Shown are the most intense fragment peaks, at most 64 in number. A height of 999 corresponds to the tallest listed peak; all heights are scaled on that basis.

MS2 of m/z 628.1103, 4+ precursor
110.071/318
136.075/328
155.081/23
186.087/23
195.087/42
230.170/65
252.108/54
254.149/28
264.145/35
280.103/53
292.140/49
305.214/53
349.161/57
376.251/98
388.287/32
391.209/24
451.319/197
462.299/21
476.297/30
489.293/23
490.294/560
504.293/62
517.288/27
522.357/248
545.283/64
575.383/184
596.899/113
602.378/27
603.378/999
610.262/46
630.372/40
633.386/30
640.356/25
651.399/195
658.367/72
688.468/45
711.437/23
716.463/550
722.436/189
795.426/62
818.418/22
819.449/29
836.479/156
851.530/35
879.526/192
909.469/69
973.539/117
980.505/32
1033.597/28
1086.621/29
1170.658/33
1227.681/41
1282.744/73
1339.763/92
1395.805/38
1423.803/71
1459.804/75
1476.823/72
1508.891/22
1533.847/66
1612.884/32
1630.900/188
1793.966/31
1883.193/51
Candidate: [TMTpro]-ANIIYPGHGPVIHNAEAK[TMTpro], probability 99%
Mods: a TMTpro tag on the N-terminus and a TMTpro tag on K18; Calculated mass: 2508.4098 Da; Matched intensity: 86%; Cleavages seen: 16 of 17; Protein match: Endoribonuclease LACTB2 (Lactb2, Q99KR3); Residues: 192-209; Protein's organism: Mus musculus
Annotation: 451.319 y1 +K[TMTpro], 522.357 y2 +A, 651.399 y3 +E, 722.436 y4 +A, 836.479 y5 +N, 973.539 y6 +H, 1086.621 y7 +I, 1282.744 y9 +PV, 1339.763 y10 +G, 1476.823 y11 +H, 1533.847 y12 +G, 1630.900 y13 +P, 1793.966 y14 +Y, 376.251 b1 +[TMTpro]-A, 490.294 b2 +N, 603.378 b3 +I, 716.463 b4 +I, 879.526 b5 +Y, 1033.597 b7 +PG, 1170.658 b8 +H, 1227.681 b9 +G, 1423.803 b11 +PV, 633.386 y3-18, 819.449 y5-17, 1459.804 y11-17, 1612.884 y13-18, 462.299 a2, 575.383 a3, 688.468 a4, 851.530 a5, 1395.805 a11, 155.081 int(PG), 186.087 int(NA), 195.087 int(GH), 252.108 int(HN), 254.149 int(GPV), 292.140 int(PGH), 349.161 int(PGHG), 391.209 int(HGPV), 545.283 int(PGHGPV), 110.071 immonium H, 136.075 immonium Y, 305.214 intact tag

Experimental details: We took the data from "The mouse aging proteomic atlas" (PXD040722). Sampled organism(s): Mus musculus. Experimental condition: strain: C57BL/6J; genotype: wild type; mixed in run: ages 6, 15, 24 and 30 months. The digesting enzyme was trypsin. The mass spectrometer was Orbitrap Fusion Lumos.